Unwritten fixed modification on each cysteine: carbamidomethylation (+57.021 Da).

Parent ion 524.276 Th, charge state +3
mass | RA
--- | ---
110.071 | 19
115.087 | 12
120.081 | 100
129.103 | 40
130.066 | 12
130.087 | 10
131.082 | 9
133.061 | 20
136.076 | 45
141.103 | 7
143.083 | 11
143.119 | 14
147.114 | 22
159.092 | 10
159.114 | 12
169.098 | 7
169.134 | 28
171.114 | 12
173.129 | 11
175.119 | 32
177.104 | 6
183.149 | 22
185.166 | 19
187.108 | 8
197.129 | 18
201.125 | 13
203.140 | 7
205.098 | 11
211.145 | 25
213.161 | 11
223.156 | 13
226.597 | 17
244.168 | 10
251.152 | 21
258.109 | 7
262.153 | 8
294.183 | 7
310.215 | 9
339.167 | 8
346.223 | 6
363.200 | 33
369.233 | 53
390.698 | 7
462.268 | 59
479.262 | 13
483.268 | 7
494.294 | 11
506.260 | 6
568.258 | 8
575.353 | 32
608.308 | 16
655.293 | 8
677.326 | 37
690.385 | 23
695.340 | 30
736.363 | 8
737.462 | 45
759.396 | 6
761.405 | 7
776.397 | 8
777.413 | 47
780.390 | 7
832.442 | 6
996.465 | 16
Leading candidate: HILDESVSDIVTSR
Conf.: 0.95
Next best: HLLDESVSDIVTSR, 0.05
Modified residues: none | Monoisotopic mass: 1569.7999 Da | Matched intensity: 36% | Measured neutral mass: 1569.806 Da
Fragment assignments (best match): 175.119 y1+ | 262.153 y2+ | 363.200 y3+ | 462.268 y4+ | 575.353 y5+ | 690.385 y6+ | 777.413 y7+ | 251.152 b2+ | 479.262 b4+ | 608.308 b5+ | 695.340 b6+ | 996.465 b9+ | 759.396 y7-H2O+ | 346.223 b3-H2O+ | 677.326 b6-H2O+ | 339.167 b6-H2O++ | 776.397 b7-H2O+ | 223.156 a2+ | 110.071 H immonium

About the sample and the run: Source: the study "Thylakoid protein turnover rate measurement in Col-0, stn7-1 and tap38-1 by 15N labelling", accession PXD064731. Taxon: Arabidopsis thaliana. Experimental condition: strain: Col-0; genotype: wild type; treatment: 15N metabolic labelling. Protein cleavage by trypsin. Fragmentation by HCD; spectra measured on Orbitrap Exploris 240.